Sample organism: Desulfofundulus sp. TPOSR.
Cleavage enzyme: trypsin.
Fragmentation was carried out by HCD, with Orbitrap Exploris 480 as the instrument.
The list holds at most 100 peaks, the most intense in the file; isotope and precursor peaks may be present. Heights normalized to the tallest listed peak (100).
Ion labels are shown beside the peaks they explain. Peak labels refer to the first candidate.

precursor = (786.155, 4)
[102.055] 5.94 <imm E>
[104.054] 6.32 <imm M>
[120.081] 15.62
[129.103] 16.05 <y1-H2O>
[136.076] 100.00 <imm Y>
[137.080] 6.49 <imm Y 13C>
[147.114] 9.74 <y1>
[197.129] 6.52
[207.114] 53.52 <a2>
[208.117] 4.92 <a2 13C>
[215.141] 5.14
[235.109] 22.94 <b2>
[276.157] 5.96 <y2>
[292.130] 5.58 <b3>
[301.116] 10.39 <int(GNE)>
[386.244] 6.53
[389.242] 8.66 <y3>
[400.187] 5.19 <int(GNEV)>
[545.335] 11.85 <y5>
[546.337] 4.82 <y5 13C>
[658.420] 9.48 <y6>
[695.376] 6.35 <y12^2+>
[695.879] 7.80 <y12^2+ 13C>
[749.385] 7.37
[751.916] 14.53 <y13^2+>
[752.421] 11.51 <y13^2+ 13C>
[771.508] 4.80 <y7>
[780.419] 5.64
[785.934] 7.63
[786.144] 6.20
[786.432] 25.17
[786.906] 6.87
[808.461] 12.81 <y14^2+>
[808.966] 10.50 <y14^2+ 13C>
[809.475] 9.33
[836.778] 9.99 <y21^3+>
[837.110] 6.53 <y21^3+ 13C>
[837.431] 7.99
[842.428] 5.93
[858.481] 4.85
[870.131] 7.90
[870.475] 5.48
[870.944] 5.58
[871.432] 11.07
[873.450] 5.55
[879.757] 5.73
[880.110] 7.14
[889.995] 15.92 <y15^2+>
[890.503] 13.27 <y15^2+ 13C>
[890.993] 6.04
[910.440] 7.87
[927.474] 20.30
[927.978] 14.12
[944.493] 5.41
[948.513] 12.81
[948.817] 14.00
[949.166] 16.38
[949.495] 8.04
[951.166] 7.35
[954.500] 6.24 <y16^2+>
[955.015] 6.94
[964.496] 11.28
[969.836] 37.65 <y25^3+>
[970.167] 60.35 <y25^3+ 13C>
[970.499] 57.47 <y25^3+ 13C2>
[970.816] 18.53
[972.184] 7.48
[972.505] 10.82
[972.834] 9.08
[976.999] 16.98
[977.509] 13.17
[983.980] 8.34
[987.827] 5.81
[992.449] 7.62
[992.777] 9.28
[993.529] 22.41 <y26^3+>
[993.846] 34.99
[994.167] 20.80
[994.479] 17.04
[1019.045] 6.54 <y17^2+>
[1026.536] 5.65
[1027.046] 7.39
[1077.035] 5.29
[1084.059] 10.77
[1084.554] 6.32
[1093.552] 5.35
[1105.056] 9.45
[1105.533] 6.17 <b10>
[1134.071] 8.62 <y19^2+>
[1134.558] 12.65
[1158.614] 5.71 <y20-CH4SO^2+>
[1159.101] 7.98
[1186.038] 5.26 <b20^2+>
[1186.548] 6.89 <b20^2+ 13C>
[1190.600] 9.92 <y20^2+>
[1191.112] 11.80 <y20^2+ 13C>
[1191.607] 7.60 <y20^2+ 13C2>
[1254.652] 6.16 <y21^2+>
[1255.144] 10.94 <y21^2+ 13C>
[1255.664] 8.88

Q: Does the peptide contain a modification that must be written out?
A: Yes, report oxidation on M16.

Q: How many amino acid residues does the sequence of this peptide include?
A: The peptide has 27 residues.

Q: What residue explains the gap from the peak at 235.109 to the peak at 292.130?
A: Between the peaks lies a gap of 57.021, matching glycine (G), for which the residue mass is 57.021.

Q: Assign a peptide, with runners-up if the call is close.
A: YAGNEVKIDDEEYLIM(ox)READILGVIEK - very strong

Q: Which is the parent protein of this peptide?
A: Co-chaperonin GroES (groES, A0A1M6E6F8, Desulfofundulus thermosubterraneus), residues 70 to 96.